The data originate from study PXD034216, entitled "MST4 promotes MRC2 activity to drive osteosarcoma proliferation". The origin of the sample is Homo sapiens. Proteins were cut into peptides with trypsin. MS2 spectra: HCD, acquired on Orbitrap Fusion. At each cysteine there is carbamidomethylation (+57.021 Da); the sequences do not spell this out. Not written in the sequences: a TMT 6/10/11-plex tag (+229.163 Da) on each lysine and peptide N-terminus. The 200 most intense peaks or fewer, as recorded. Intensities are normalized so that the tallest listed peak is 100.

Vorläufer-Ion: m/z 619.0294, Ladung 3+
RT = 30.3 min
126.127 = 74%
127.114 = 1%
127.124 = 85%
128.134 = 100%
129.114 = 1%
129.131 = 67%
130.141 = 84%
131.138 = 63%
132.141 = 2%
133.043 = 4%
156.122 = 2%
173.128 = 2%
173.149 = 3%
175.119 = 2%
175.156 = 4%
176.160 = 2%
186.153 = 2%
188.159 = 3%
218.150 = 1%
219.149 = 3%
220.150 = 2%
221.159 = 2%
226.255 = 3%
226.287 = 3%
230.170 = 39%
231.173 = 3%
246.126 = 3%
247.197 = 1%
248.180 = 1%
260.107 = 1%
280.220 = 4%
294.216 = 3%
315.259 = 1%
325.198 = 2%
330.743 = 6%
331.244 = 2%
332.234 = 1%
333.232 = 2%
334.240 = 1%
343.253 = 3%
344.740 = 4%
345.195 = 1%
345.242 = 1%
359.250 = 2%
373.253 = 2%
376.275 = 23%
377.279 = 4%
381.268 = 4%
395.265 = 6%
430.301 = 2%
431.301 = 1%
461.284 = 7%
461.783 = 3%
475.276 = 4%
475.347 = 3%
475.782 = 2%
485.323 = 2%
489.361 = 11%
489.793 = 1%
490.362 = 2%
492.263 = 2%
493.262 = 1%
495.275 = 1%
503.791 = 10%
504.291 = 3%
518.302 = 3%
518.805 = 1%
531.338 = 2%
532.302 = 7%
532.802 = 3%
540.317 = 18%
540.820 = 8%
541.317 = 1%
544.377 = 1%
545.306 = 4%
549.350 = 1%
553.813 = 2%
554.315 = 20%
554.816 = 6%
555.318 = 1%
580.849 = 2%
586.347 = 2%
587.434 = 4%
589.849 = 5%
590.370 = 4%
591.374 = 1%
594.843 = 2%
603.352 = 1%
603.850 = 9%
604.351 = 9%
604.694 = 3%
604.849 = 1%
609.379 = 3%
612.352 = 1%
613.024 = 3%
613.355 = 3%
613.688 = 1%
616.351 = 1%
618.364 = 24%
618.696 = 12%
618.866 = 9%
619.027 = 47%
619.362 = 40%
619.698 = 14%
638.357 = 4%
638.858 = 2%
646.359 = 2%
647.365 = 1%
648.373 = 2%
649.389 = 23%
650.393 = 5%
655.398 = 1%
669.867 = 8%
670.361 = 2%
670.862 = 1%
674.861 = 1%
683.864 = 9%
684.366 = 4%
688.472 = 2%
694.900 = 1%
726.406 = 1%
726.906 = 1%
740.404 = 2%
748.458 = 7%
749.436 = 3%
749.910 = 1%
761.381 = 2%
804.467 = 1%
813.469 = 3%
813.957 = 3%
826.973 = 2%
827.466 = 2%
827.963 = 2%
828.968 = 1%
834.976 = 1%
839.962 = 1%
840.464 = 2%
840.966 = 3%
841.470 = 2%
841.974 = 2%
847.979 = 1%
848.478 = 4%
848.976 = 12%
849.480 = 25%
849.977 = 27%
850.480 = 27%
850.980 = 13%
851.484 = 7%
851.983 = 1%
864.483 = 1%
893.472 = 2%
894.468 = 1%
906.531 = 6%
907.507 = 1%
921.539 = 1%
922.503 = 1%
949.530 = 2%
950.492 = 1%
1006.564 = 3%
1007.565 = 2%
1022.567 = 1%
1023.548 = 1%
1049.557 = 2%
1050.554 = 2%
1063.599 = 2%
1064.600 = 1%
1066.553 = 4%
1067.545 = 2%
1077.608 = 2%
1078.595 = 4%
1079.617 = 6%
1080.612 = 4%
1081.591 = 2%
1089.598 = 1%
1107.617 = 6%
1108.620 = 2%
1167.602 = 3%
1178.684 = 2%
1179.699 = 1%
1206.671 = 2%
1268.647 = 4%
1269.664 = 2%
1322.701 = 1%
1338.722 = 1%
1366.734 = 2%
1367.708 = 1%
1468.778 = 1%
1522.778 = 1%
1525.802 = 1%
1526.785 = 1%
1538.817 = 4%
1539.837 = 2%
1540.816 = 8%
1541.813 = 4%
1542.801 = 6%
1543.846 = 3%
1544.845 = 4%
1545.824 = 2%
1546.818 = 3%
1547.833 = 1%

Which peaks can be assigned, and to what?
376.28 = y1 +K | 489.36 = y2 +L | 649.39 = y3 +C | 325.20 = y3^2+ | 748.46 = y4 +V | 906.53 = y6 +GT | 1066.55 = y7 +C | 1167.60 = y8 +T | 1268.65 = y9 +T | 587.43 = b1 +K | 294.22 = b1^2+ | 688.47 = b2 +T | 344.74 = b2^2+ | 395.27 = b3^2+ +T | 475.28 = b4^2+ +C | 1006.56 = b5 +G | 503.79 = b5^2+ | 1107.62 = b6 +T | 554.32 = b6^2+ | 1206.67 = b7 +V | 603.85 = b7^2+ | 1366.73 = b8 +C | 683.86 = b8^2+ | 740.40 = b9^2+ +L | 359.25 = y1-NH3 | 495.28 = b5-NH3^2+ | 1089.60 = b6-H2O | 545.31 = b6-H2O^2+ | 594.84 = b7-H2O^2+ | 674.86 = b8-H2O^2+ | 1338.72 = a8 | 613.02 = precursor-H2O^3+ | 619.03 = precursor^3+ | 133.04 = imm. C(cam) | 230.17 = tag ion | 126.13 = tag reporter | 127.12 = tag reporter | 128.13 = tag reporter | 129.13 = tag reporter | 130.14 = tag reporter | 131.14 = tag reporter | 132.14 = tag reporter iso1 | 231.17 = tag ion iso1 | 345.24 = b2^2+ iso1 | 377.28 = y1 iso1 | 475.78 = b4^2+ iso1 | 490.36 = y2 iso1 | 504.29 = b5^2+ iso1 | 554.82 = b6^2+ iso1 | 555.32 = b6^2+ iso2 | 604.35 = b7^2+ iso1 | 604.85 = b7^2+ iso2 | 613.36 = precursor-H2O^3+ iso1 | 613.69 = precursor-H2O^3+ iso2 | 619.36 = precursor^3+ iso1 | 619.70 = precursor^3+ iso2 | 650.39 = y3 iso1 | 684.37 = b8^2+ iso1 | 1007.57 = b5 iso1 | 1108.62 = b6 iso1

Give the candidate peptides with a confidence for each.
1. KTTCGTVCLK | 0.99